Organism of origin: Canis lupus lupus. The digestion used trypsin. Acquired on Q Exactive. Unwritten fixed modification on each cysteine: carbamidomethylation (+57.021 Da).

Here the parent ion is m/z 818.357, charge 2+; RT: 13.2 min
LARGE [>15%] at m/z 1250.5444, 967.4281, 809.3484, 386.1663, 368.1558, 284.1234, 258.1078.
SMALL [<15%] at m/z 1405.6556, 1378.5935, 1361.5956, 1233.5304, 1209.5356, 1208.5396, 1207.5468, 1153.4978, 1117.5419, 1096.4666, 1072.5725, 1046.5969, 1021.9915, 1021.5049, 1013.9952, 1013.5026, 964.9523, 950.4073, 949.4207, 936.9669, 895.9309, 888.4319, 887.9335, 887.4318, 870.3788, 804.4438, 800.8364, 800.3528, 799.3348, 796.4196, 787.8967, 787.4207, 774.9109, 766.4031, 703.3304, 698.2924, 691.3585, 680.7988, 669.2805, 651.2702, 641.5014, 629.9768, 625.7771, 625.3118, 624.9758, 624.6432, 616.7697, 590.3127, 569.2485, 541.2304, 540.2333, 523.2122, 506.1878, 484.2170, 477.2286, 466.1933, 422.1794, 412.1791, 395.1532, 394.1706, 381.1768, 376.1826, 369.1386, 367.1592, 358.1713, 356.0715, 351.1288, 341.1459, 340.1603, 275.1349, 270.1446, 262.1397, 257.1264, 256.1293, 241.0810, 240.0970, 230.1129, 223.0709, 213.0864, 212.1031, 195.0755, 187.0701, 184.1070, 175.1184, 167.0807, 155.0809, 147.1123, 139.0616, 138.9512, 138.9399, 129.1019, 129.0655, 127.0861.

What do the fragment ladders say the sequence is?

Precursor neutral mass is 1634.699 Da (m/z 818.357, charge state 2+).

Stepping through the y ions from the C-terminus, beginning from water plus a proton (19.018):
y1 175.1184: +156.1006 = R
y3 422.1794: +247.0610 = a gap (could be C(+57.02) + S, in either order)
y4 569.2485: +147.0691 = F
y5 698.2924: +129.0439 = E
y6 799.3348: +101.0424 = T
y7 870.3788: +71.0440 = A
y8 967.4281: +97.0493 = P
y9 1096.4666: +129.0385 = E
y10 1153.4978: +57.0312 = G
y11 1250.5444: +97.0466 = P
y12 1378.5935: +128.0491 = Q
From: last y ion; to: whole peptide (MH+); difference: 257.11 = a gap (could be A + W, or E + Q, in either order)

The b ladder begins at 1.007 (a proton) and is read from the N-terminus:
b2 258.1078: +257.1005 = a gap (could be A + W, or C(+57.02) + P, or E + Q, in either order)
b3 386.1663: +128.0585 = Q
b5 540.2333: +154.0670 = a gap (could be G + P, in either order)
b6 669.2805: +129.0472 = E

Putting the steps together: (257.1005 Da)QPGEPATEF(247.0610 Da)R. This is not a full sequence.

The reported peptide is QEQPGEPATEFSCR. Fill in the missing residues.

QE accounts for the 257.1005 gap (calc. 257.101).
SC(+57.02) accounts for the 247.0610 gap (calc. 247.063).
The whole peptide comes to 1634.699 Da, against 1634.699 measured.

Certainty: confident, 99%
Matched peaks:
127.0861: internal PG-CO
155.0809: internal PG
175.1184: y1
187.0701: internal GE
230.1129: a2
240.0970: b2-H2O
241.0810: b2-NH3
258.1078: b2
270.1446: internal PAT
284.1234: internal PGE
358.1713: a3
368.1558: b3-H2O
369.1386: b3-NH3
381.1768: internal PGEP
386.1663: b3
412.1791: internal EQPG
422.1794: y3
466.1933: b4-NH3
484.2170: y8²⁺
523.2122: b5-NH3
540.2333: b5
569.2485: y4
616.7697: y11-H2O²⁺
625.7771: y11²⁺
651.2702: b6-H2O
669.2805: b6
680.7988: y12-H2O²⁺
698.2924: y5
799.3348: y6
809.3484: parent-H2O²⁺
870.3788: y7
949.4207: y8-H2O
950.4073: y8-NH3
967.4281: y8
1096.4666: y9
1153.4978: y10
1233.5304: y11-NH3
1250.5444: y11
1361.5956: y12-NH3
1378.5935: y12